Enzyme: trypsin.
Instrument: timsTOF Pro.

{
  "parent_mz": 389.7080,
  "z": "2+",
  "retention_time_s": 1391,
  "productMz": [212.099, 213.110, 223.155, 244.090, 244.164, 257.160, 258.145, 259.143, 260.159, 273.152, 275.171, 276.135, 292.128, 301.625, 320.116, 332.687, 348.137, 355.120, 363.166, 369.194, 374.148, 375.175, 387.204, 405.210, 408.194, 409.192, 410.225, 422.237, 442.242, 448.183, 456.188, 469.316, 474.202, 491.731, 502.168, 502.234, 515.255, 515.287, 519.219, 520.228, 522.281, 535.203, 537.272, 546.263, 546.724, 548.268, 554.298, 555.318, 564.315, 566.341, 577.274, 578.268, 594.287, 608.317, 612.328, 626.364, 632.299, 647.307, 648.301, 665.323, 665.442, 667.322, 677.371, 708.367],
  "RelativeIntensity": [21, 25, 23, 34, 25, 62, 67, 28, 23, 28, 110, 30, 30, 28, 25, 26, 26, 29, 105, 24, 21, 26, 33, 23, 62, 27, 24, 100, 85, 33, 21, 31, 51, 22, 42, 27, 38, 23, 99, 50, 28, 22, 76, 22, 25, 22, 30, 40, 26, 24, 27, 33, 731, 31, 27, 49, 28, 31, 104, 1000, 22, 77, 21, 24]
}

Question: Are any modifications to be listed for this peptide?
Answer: No.

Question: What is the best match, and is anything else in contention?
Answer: LAGDFQK
ID confidence: confident, 99%

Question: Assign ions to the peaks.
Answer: {"665.323": "y6", "594.287": "y5", "275.171": "y2", "648.301": "y6-NH3", "422.237": "y3", "537.272": "y4", "258.145": "y2-NH3", "257.160": "y2-H2O", "244.090": "internal-AGD", "448.183": "internal-GDFQ", "647.307": "y6-H2O", "276.135": "internal-FQ", "632.299": "b6", "405.210": "y3-NH3"}